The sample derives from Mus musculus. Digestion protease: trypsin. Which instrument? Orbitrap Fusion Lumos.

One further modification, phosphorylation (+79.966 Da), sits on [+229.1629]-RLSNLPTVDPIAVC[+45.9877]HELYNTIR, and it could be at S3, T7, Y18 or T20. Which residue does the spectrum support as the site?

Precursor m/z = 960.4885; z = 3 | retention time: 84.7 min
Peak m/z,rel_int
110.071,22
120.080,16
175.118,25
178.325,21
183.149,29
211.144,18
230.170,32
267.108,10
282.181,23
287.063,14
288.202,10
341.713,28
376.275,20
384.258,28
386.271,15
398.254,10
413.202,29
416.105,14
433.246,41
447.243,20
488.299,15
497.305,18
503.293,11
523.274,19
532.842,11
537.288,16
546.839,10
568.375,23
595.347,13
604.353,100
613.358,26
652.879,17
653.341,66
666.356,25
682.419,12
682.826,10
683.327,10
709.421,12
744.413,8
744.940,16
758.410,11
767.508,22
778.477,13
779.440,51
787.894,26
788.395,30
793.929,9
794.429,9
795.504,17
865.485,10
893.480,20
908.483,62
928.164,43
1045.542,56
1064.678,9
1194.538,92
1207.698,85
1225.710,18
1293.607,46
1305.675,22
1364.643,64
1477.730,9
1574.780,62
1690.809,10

Looking at b5++ at 447.243 and b5 at 893.480, the match is with S3, not with T7. A modification at S3 accounts for b9++ at 653.341, y9 at 1194.538 and y11 at 1364.643, whereas one at Y18 does not. The evidence from b9++ at 653.341, y9 at 1194.538 and y11 at 1364.643 fits S3 and not T20. The site is S3, that is, [+229.1629]-RLS[+79.9663]NLPTVDPIAVC[+45.9877]HELYNTIR.

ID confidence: firm
Fragment annotation: 110.07: imm(H) | 175.12: y1 | 183.15: LP-CO internal | 211.14: LP internal | 230.17: whole tag | 267.11: HE internal | 282.18: PIA internal | 287.06: C[+45.9877]H internal | 288.20: y2 | 341.71: b4-H3PO4++ | 386.27: b1 | 398.25: b5-H3PO4++ | 413.20: PTVD internal | 416.11: C[+45.9877]HE internal | 447.24: b5++ | 497.31: b7-H3PO4++ | 503.29: y4 | 523.27: y8++ | 537.29: b7-H2O++ | 546.84: b8-H3PO4++ | 568.38: b3-H3PO4 | 604.35: b9-H3PO4++ | 652.88: b10-H3PO4++ | 653.34: b9++ | 666.36: b3 | 682.42: b4-H3PO4 | 682.83: y11++ | 683.33: y11++ M+1 | 709.42: b11-H3PO4++ | 744.94: b12-H3PO4++ | 758.41: b11++ | 779.44: y6 | 787.89: y13++ | 788.40: y13++ M+1 | 793.93: b12++ | 794.43: b12++ M+1 | 795.50: b5-H3PO4 | 865.49: a5 | 893.48: b5 | 908.48: y7 | 1045.54: y8 | 1194.54: y9 | 1207.70: b9-H3PO4 | 1293.61: y10 | 1305.68: b9 | 1364.64: y11 | 1477.73: y12 | 1574.78: y13